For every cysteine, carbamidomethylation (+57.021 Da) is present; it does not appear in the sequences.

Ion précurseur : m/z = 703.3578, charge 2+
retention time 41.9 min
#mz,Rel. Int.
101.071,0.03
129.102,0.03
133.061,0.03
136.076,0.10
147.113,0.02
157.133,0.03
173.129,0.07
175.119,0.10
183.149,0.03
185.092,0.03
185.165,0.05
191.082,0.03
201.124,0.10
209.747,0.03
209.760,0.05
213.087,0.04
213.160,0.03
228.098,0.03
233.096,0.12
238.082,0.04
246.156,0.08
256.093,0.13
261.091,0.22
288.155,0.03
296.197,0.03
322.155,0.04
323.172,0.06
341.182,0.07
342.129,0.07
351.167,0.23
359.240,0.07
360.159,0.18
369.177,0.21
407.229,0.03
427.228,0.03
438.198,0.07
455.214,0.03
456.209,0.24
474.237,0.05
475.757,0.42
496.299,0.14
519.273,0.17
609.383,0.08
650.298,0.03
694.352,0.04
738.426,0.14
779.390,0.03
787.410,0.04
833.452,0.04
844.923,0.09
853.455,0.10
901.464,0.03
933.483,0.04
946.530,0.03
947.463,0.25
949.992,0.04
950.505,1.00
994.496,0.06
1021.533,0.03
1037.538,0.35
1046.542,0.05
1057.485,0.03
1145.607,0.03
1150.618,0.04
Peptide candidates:
1. AN(-17.03)SLSPDEIHLAR 70%
Neutral mass: 1404.701 Da
Annotation: y1 175.119; y2 246.156; y3 359.240; y4 496.299; y5 609.383; y6 738.426; y7 853.455; y7++ 427.228; y8 950.505; y8++ 475.757; y9 1037.538; y9++ 519.273; y10 1150.618; b3 256.093; b4 369.177; b5 456.209; y8-NH3 933.483; b3-H2O 238.082; b4-H2O 351.167; b5-H2O 438.198; a3 228.098; a4 341.182; prec-H2O++ 694.352; SL-CO internal 173.129; SP internal 185.092; SL internal 201.124; PD internal 213.087; SLS internal 288.155; PDE internal 342.129; PDEI internal 455.214

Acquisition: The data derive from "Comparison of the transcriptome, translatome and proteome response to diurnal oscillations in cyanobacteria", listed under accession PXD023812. The sample material stems from Synechocystis sp. PCC 6803 substr. GT-I. Experimental condition: strain: PCC 6803 substrain GT-I; material: cells; medium: BG-11; setting: turbidostat photobioreactor, artificial day-night light regime, 7% CO2. The enzyme used for digestion was trypsin. The peptide ions were fragmented by HCD; the mass spectrometer was Q Exactive HF.